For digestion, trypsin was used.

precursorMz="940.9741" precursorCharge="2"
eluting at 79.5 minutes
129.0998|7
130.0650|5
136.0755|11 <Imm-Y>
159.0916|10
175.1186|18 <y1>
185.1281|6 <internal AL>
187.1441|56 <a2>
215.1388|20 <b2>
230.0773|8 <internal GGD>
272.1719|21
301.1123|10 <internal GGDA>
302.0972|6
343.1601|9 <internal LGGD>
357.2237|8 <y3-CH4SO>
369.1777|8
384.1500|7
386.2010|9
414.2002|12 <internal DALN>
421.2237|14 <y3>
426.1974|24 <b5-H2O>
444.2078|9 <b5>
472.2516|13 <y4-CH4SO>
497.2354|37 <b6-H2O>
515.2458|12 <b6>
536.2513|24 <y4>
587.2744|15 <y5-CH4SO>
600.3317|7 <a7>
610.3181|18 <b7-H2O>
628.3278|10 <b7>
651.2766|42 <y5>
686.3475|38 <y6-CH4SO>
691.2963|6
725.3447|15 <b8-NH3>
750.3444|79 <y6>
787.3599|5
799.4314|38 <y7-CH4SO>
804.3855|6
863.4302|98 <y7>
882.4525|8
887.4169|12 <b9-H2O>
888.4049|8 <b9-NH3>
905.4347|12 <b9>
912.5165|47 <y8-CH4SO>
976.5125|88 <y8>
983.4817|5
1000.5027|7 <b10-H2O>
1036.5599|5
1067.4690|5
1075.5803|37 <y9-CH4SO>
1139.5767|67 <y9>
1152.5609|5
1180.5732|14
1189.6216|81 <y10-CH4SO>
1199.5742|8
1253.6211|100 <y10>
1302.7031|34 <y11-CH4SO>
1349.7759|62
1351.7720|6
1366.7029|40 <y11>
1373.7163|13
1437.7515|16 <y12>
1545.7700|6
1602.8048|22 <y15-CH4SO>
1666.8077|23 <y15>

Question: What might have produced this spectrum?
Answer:
1. TLGGDALNYLIVDDM[Oxidation]VR: 99%

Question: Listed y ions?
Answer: y1, y3, y4, y5, y6, y7, y8, y9, y10, y11, y12 and y15.